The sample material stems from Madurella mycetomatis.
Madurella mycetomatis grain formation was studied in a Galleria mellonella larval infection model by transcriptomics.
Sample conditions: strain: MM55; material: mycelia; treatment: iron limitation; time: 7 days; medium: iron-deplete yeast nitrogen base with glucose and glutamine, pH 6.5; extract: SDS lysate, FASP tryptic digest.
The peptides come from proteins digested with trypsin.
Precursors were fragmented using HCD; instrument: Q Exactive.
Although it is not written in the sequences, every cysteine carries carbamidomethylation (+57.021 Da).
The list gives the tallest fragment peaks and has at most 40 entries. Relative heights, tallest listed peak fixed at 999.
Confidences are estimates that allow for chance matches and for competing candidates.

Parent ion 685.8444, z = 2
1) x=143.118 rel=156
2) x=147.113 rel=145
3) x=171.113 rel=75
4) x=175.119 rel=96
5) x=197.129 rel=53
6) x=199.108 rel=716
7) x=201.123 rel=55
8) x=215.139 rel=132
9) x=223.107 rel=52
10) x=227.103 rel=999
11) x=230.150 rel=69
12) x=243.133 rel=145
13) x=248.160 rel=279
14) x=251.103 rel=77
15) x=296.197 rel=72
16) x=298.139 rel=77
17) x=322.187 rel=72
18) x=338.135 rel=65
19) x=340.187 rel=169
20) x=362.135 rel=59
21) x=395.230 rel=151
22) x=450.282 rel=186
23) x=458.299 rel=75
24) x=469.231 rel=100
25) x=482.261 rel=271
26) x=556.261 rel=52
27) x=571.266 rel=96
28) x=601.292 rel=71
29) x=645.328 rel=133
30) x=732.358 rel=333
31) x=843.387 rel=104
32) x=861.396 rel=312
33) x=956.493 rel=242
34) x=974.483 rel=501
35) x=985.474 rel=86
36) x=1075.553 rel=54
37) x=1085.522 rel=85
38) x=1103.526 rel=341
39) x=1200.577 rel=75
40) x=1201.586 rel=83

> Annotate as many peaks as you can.
a(2) at 143.12; y(1) at 147.11; b(2) at 171.11; internal PE-CO at 199.11; internal EI-CO at 215.14; internal SY-CO at 223.11; internal PE at 227.10; y(2)-H2O at 230.15; internal EI at 243.13; y(2) at 248.16; internal SY at 251.10; internal APE at 298.14; internal SYS at 338.14; internal PEI at 340.19; y(3) at 395.23; internal PEIE at 469.23; y(4) at 482.26; internal PEIES at 556.26; y(5) at 645.33; y(6) at 732.36; y(7)-H2O at 843.39; y(7) at 861.40; y(8) at 974.48; y(9)-H2O at 1085.52; y(9) at 1103.53; y(10) at 1200.58; y(10) iso1 at 1201.59

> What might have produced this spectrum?
VAPEIESYSFTK 99%